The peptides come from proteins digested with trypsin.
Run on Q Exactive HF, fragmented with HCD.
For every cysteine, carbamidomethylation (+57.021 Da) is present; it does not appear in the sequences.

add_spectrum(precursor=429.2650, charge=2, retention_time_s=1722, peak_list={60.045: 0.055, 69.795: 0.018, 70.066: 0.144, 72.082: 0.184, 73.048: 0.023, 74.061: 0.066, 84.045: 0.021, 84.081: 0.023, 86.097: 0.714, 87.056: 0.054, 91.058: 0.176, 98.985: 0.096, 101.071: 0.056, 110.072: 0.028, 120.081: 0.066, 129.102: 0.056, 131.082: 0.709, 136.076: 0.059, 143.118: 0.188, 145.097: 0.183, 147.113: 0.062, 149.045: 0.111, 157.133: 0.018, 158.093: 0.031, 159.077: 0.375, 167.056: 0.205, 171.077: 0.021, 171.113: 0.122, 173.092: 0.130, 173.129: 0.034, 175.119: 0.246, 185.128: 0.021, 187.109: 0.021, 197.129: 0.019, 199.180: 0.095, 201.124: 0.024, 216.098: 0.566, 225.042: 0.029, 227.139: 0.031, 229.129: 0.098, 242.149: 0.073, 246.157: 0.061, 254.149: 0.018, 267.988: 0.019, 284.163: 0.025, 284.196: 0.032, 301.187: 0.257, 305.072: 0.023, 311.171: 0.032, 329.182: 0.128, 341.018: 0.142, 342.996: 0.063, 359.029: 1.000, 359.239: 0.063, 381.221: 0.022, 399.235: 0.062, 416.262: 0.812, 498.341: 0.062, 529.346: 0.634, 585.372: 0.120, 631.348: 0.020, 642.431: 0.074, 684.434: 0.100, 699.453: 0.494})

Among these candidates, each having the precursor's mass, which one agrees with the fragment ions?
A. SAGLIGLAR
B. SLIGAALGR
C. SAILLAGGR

A fits best. b and y ions matched to peaks: 10 for A, 3 for B and 3 for C.

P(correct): 99%
Annotation:
m/z 175.119: y1
m/z 246.157: y2
m/z 359.239: y3
m/z 416.262: y4
m/z 529.346: y5
m/z 642.431: y6
m/z 699.453: y7
m/z 159.077: b2
m/z 216.098: b3
m/z 329.182: b4
m/z 158.093: y1-17
m/z 229.129: y2-17
m/z 399.235: y4-17
m/z 311.171: b4-18
m/z 60.045: a1
m/z 131.082: a2
m/z 301.187: a4
m/z 143.118: GL-28 internal
m/z 157.133: LA-28 internal
m/z 171.113: GL internal
m/z 185.128: LA internal
m/z 242.149: AGL internal
m/z 284.196: GLI internal
m/z 86.097: immonium L/I